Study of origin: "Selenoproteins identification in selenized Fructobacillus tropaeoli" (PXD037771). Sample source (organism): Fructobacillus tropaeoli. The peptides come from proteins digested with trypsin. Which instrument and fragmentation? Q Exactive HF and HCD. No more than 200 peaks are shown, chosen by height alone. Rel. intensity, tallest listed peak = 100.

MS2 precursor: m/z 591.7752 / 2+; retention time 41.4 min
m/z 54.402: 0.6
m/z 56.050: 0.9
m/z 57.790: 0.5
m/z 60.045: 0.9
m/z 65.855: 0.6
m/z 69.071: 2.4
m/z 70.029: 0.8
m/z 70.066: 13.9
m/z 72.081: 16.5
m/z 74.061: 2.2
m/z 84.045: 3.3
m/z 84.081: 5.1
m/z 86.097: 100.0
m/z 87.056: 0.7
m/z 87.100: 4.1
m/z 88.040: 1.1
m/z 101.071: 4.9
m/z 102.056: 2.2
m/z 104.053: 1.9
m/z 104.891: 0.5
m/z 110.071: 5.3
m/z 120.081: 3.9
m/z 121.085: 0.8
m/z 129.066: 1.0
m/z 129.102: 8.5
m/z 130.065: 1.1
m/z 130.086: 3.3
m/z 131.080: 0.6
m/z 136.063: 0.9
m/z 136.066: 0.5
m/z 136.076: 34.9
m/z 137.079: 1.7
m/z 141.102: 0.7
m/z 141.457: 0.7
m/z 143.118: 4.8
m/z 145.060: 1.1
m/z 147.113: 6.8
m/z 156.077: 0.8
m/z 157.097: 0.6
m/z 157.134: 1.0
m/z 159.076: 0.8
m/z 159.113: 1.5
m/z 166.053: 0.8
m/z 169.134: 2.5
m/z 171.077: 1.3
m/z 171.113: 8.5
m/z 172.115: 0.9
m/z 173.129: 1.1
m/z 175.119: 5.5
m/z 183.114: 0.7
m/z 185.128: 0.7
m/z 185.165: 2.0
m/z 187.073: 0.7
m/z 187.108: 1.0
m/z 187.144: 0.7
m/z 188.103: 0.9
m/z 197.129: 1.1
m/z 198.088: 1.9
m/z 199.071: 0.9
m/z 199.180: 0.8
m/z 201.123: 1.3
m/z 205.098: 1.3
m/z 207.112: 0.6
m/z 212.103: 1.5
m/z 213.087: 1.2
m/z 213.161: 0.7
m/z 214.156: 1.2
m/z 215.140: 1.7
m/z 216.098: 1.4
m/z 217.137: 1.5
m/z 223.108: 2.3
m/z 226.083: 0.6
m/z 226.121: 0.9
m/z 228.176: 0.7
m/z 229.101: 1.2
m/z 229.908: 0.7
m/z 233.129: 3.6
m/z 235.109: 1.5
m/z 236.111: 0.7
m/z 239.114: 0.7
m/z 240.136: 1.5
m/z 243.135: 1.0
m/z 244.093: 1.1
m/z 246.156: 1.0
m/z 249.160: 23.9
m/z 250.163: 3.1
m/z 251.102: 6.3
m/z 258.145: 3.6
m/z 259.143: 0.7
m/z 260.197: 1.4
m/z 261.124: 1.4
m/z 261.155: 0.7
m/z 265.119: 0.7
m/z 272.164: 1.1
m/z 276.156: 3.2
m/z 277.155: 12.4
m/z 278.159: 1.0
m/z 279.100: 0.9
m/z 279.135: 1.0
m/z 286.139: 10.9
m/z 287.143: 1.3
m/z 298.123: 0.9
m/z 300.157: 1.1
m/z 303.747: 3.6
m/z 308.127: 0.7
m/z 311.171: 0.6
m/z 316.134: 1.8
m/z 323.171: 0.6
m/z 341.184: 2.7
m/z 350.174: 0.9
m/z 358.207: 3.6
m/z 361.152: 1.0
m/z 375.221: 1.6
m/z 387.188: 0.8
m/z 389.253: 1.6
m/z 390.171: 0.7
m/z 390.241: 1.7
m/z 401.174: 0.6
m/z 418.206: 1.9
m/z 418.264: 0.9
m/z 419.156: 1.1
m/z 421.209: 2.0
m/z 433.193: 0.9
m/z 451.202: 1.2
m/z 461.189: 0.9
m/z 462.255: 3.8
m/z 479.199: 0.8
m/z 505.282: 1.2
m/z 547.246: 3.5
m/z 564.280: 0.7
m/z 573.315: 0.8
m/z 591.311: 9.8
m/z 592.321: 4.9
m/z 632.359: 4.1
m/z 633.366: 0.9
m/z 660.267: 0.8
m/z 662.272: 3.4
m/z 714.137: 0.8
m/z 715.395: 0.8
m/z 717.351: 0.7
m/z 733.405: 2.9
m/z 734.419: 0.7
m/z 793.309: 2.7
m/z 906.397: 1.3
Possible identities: {"IYLMDENER": 0.70}
Measured neutral mass: 1181.536 Da
Peak annotations: 84.045 imm E-H2O, 86.097 imm L/I, 87.056 imm N, 87.100 imm L/I isotope, 88.040 imm D, 102.056 imm E, 104.053 imm M, 136.076 imm Y, 137.079 imm Y isotope, 175.119 y1, 216.098 internal EN-CO, 226.083 internal EN-H2O, 244.093 internal EN, 249.160 a2, 250.163 a2 isotope, 259.143 b2-H2O, 265.119 y4-H2O^2+, 277.155 b2, 278.159 b2 isotope, 390.241 b3, 401.174 y3-NH3, 418.206 y3, 547.246 y4, 662.272 y5, 793.309 y6, 906.397 y7